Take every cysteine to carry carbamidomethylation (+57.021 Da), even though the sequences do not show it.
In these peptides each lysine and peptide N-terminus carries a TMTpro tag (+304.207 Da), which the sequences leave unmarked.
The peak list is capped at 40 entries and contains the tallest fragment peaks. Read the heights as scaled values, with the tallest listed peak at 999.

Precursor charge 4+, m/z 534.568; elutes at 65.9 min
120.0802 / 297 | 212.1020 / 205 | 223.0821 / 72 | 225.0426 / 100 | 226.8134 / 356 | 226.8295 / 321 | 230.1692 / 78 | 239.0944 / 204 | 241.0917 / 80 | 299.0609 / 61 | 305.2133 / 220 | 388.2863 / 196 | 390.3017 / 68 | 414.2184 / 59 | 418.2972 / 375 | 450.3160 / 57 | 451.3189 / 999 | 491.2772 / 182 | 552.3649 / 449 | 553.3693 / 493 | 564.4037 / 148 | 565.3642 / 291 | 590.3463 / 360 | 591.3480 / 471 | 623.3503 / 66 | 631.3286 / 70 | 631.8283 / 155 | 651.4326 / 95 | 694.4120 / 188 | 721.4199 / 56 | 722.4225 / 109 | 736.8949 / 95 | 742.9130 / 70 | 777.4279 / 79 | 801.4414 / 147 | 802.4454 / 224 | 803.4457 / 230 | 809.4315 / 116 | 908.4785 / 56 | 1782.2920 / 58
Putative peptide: LFEDQKDSIK, probability 0.99
Modifications: only the fixed ones
Chemical formula: C78[13C]21H162N16[15N]6O28
Explained intensity: 38%
Bonds covered: 7 of 9
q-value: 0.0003
Species: Bdellovibrio bacteriovorus
Measured neutral mass: 2134.243 Da
Peak assignments: [(120.0802, "F immonium"), (305.2133, "tag ion"), (390.3017, "a1"), (418.2972, "b1"), (451.3189, "y1"), (564.4037, "y2"), (565.3642, "b2"), (651.4326, "y3"), (694.4120, "b3"), (721.4199, "y7++"), (742.9130, "b7++"), (777.4279, "b8-H2O++"), (809.4315, "b4")]

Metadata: Sampled organism(s): Bdellovibrio bacteriovorus HD100. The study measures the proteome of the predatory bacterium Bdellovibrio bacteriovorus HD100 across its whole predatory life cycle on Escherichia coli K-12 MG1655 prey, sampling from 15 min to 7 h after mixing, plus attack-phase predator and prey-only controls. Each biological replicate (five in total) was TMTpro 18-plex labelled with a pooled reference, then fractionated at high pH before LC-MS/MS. Experimental condition: strain: HD100 and K-12 MG1655; material: cell pellet; genotype: wild type; medium: Ca/HEPES buffer. For digestion, trypsin was used. Note that the instrument was Orbitrap Fusion Lumos.